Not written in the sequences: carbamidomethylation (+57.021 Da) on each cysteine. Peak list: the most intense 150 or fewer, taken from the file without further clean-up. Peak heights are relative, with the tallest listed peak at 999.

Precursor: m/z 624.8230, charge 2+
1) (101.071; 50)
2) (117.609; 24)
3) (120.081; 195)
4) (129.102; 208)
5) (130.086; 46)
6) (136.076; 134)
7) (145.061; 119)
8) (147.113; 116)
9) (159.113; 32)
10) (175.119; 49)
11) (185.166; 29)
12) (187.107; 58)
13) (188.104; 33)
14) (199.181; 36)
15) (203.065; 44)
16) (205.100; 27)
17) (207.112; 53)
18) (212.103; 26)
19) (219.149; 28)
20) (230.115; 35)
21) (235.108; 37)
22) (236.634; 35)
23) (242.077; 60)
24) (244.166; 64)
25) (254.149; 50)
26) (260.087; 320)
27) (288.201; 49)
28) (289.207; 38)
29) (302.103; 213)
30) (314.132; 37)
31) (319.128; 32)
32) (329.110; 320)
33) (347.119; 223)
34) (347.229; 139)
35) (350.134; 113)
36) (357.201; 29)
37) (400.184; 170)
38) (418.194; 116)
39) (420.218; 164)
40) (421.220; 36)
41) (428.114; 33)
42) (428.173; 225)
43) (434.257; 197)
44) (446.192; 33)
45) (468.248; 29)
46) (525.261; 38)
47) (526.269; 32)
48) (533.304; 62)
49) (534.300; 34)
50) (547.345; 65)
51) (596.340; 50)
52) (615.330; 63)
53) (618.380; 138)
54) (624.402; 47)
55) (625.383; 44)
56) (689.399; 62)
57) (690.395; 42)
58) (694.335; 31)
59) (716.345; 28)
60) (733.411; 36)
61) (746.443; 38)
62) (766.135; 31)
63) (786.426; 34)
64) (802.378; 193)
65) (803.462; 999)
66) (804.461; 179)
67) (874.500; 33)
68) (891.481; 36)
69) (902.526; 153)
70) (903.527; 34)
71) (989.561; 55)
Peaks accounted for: 147.113 y1+ | 347.229 y3+ | 434.257 y4+ | 547.345 y5+ | 618.380 y6+ | 746.443 y7+ | 803.462 y8+ | 902.526 y9+ | 989.561 y10+ | 145.061 b2+ | 260.087 b3+ | 347.119 b4+ | 446.192 b5+ | 129.102 y1-H2O+ | 130.086 y1-NH3+ | 242.077 b3-H2O+ | 329.110 b4-H2O+ | 428.173 b5-H2O+ | 418.194 a5+ | 159.113 internal SV-CO | 187.107 internal SV | 203.065 internal DS | 101.071 Q immonium | 804.461 y8+ isotope | 903.527 y9+ isotope
Possible identities:
- SGDSVGQALSSLK - 0.99
Chemical formula: C51H89N15O21 | Calculated monoisotopic mass: 1247.6357 Da | Explained intensity: 60% | Neutral mass: 1247.631 Da

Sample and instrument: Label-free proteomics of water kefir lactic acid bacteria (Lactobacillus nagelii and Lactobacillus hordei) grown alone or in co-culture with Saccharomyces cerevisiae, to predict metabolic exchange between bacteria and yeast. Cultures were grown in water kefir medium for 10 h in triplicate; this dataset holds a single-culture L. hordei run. Experimental condition: organism: Liquorilactobacillus hordei; strain: TMW 1.1822; material: whole culture cells; treatment: none (single culture); time: 10 hour; medium: water kefir medium. Digest: trypsin. Setup: Q Exactive HF, HCD.